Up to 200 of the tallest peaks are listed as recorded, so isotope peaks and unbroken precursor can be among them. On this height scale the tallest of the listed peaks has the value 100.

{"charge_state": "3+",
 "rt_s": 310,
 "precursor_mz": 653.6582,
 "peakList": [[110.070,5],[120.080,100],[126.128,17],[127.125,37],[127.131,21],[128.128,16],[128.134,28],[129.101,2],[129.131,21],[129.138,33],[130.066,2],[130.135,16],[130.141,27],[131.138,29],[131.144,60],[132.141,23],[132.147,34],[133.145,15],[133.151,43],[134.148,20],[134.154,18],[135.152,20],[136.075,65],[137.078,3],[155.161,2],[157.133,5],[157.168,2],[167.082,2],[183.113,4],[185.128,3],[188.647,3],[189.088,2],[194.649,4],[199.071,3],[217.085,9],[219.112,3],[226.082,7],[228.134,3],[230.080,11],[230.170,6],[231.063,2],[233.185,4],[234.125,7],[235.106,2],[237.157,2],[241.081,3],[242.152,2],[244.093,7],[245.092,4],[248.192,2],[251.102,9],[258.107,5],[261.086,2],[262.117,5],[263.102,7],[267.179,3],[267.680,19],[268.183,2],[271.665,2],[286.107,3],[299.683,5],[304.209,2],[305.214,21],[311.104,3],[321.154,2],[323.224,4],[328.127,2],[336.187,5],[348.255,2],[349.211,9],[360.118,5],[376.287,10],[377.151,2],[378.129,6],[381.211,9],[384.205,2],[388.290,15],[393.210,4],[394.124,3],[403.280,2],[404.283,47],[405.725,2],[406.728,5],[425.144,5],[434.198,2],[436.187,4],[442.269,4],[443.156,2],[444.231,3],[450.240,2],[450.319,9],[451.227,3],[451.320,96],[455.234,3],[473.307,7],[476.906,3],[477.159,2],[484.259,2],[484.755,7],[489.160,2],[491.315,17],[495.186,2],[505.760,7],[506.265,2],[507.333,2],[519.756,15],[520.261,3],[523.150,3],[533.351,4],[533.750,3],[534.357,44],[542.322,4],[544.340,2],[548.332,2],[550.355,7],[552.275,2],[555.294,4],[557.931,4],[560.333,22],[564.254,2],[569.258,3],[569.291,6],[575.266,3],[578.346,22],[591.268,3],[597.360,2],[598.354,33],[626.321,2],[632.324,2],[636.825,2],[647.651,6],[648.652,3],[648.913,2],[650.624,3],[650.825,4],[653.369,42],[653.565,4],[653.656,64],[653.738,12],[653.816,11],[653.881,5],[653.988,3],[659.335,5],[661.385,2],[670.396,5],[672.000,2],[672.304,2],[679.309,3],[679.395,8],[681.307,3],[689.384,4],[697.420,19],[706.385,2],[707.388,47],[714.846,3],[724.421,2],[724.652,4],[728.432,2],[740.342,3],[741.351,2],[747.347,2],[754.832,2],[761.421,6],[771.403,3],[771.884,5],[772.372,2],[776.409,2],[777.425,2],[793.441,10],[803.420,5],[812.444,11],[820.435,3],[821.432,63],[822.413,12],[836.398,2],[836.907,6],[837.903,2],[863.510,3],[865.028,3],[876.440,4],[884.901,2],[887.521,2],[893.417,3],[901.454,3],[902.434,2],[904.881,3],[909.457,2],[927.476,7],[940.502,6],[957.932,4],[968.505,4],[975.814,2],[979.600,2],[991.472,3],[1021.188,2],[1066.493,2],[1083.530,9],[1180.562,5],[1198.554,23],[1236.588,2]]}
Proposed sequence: (+304.21)-VSSENFDDYM(+15.99)K(+304.21) (confidence 99%)
Mods: a TMTpro tag on the N-terminus, oxidation on M10 and a TMTpro tag on K11
Elemental formula: C73[13C]14H133N15[15N]4O29S
Calculated mass: 1957.9588 Da
Cleavages seen: 10 of 10
Precursor neutral mass: 1957.953 Da
Peptide ends: one end was not made by the enzyme
Residues whose order the peaks leave open: none
Ion assignments: 120.08 = F immonium | 126.13 = reporter ion | 127.13 = reporter ion | 127.13 = reporter ion | 128.13 = reporter ion | 128.13 = reporter ion | 129.13 = reporter ion | 129.14 = reporter ion | 130.14 = reporter ion | 130.14 = reporter ion | 131.14 = reporter ion | 131.14 = reporter ion | 132.14 = reporter ion | 132.15 = reporter ion | 133.15 = reporter ion | 133.15 = reporter ion | 134.15 = reporter ion | 134.15 = reporter ion | 135.15 = reporter ion | 136.08 = Y immonium | 137.08 = Y immonium iso1 | 226.08 = internal EN-H2O | 231.06 = internal DD | 234.13 = internal NF-CO | 235.11 = internal FD-CO | 244.09 = internal EN | 262.12 = internal NF | 263.10 = internal FD | 267.68 = y2-CH4SO^2+ | 268.18 = y2-CH4SO^2+ iso1 | 299.68 = y2^2+ | 305.21 = intact tag | 311.10 = internal YM(+15.99) | 349.21 = y3-CH4SO^2+ | 376.29 = a1 | 378.13 = internal FDD | 381.21 = y3^2+ | 394.12 = internal DDY | 404.28 = b1 | 451.32 = y1 | 473.31 = b2-H2O | 491.32 = b2 | 534.36 = y2-CH4SO | 550.36 = a3 | 560.33 = b3-H2O | 578.35 = b3 | 598.35 = y2 | 632.32 = p-CH4SO^3+ | 647.65 = p-H2O^3+ | 653.66 = p^3+ | 679.40 = a4 | 689.38 = b4-H2O | 697.42 = y3-CH4SO | 707.39 = b4 | 761.42 = y3 | 793.44 = a5 | 803.42 = b5-H2O | 812.44 = y4-CH4SO | 821.43 = b5 | 876.44 = y4 | 927.48 = y5-CH4SO | 940.50 = a6 | 968.51 = b6 | 991.47 = y5 | 1066.49 = b7-NH3 | 1083.53 = b7 | 1198.55 = b8

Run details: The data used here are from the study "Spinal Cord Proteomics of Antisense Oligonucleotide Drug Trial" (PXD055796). Sampled organism(s): Homo sapiens. Experimental condition: run type: fraction series; material: spinal cord tissue; extract: high-pH reversed-phase peptide fraction; fraction: 60. Digestion of the proteins employed trypsin. Spectra were recorded on Orbitrap Astral using HCD fragmentation.